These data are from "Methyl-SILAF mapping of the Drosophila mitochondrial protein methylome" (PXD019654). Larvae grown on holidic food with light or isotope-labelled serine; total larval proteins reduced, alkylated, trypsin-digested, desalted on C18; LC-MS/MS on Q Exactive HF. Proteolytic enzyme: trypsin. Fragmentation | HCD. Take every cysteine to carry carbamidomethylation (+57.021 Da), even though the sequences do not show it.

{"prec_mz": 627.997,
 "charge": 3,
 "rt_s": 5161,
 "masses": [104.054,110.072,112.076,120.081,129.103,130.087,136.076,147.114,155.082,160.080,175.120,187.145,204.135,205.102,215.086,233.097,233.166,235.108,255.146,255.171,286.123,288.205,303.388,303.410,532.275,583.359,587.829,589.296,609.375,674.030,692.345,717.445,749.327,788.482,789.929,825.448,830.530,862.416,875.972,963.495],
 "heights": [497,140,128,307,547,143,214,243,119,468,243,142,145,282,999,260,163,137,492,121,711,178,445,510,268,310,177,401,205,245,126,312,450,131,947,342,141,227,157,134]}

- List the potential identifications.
  * MTAPGPRPLVLCGPSGSGK [99%]

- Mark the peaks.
  - immonium M, 104.05
- y1-H2O, 129.10
- y1-NH3, 130.09
- y1, 147.11
- int PG, 155.08
- y2, 204.14
- a2, 205.10
- b2-H2O, 215.09
- b2, 233.10
- b3-H2O, 286.12
- y6, 532.28
- y7, 589.30
- y8, 749.33
- y16++, 789.93
- y17++, 825.45
- y9, 862.42
- y18++, 875.97

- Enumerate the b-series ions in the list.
  b2.